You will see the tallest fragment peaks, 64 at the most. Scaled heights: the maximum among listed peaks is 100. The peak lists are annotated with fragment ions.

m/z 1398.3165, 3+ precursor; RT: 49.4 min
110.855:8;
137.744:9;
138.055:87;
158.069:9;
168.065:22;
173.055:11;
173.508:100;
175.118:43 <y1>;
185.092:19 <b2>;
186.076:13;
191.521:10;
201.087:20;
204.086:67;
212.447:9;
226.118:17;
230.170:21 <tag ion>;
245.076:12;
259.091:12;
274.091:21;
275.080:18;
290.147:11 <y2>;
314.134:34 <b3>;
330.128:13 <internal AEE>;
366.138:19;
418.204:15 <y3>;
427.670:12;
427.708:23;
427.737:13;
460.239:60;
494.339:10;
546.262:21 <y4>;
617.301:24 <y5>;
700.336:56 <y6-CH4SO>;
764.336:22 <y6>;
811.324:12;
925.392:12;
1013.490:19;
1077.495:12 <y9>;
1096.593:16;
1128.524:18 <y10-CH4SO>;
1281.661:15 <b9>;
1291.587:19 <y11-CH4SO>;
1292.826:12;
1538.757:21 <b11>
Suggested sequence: (+42.01)-AAEEPQQQK(+229.16)QEPLGSDSEGVNC(+57.02)LAYDEAIM(+15.99)AQQDR
Match confidence: 90%
Lower-ranked matches: none close
Molecular formula: C170[13C]4H275N48[15N]O67S2; Precursor error: +2.7 ppm; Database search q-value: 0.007; Protein match: Ubiquitin thioesterase OTUB1 (OTUB1, Q96FW1); Position in protein: 2-36; Species: Homo sapiens; Observed mass: 4191.928 Da; Order not fixed by the main ion series: A1-A2, E4-K9, Q10-E11, P12-D26, E27-I29

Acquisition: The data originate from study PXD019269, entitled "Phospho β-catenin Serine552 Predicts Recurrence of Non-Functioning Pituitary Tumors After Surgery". Sample organism: Homo sapiens. Sample conditions: material: pituitary tumour tissue; clinical group: non-functioning pituitary tumour; extract: TiO2 phosphopeptide enrichment; tmt channels: non-invasive/non-recurrent (126), invasive (127, 129), recurrent (130); fraction: bRPLC fraction 11. Digestion enzyme: trypsin. These are HCD spectra acquired on LTQ Orbitrap.